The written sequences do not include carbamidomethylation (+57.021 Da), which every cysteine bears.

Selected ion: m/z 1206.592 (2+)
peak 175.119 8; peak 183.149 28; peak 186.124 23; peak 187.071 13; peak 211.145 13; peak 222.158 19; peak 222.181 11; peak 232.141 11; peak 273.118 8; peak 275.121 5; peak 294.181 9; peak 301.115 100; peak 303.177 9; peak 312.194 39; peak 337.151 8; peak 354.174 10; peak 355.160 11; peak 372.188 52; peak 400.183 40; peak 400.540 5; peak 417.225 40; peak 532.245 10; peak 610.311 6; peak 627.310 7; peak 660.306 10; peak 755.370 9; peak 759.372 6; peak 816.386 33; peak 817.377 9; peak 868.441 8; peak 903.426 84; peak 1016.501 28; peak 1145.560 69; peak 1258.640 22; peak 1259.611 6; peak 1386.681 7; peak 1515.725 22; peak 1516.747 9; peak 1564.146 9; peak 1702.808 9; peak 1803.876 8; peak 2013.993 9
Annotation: 175.119 y1; 232.141 y2; 303.177 y3; 417.225 y4; 532.245 y5; 660.306 y6; 759.372 y7; 816.386 y8; 903.426 y9; 1016.501 y10; 1145.560 y11; 1258.640 y12; 1386.681 y13; 1515.725 y14; 187.071 b2; 301.115 b3; 400.183 b4; 610.311 b6; 273.118 a3; 372.188 a4; 183.149 internal-PI-CO; 211.145 internal-PI; 294.181 internal-PIT-H2O; 312.194 internal-PIT; 627.310 internal-PITWE; 755.370 internal-PITWEQ
Match: ADNVPITWEQIEISGVQDNAGR [99%]
Modified residues: none; Molecular formula: C103H162N30O37; Monoisotopic mass: 2411.1717 Da; Matched intensity: 81%; Bonds covered: 18 of 21; From protein: Isocitrate dehydrogenase [NAD] subunit 1, mitochondrial (SMACR_01458, A0A8S8ZN47); Protein positions: 73-94; Organism: Sordaria macrospora; Order not shown by the fragments: A1-D2, P5-I6, T7-W8

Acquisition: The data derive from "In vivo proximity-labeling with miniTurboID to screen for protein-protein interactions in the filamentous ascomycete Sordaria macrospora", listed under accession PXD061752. In terms of species, the sample is from Sordaria macrospora. Proximity labeling (BioID) with a smaller miniTurboID biotin ligase was tested in the filamentous fungus Sordaria macrospora, using the STRIPAK interactor SCI1 as bait. Strains expressing SCI1-TurboID, SCI1-miniTurboID (complementing a sci1 deletion) or free TurboID (control) were grown in three biological replicates, and biotinylated proteins were enriched and identified by label-free LC-MS. Sample conditions: material: mycelium, biotin affinity-enriched proteins; medium: Biomalt maize medium. Proteins were digested with trypsin. Acquisition was done on Q Exactive HF. Fragment m/z values are singly charged equivalents where a charge could be assigned, and as recorded otherwise.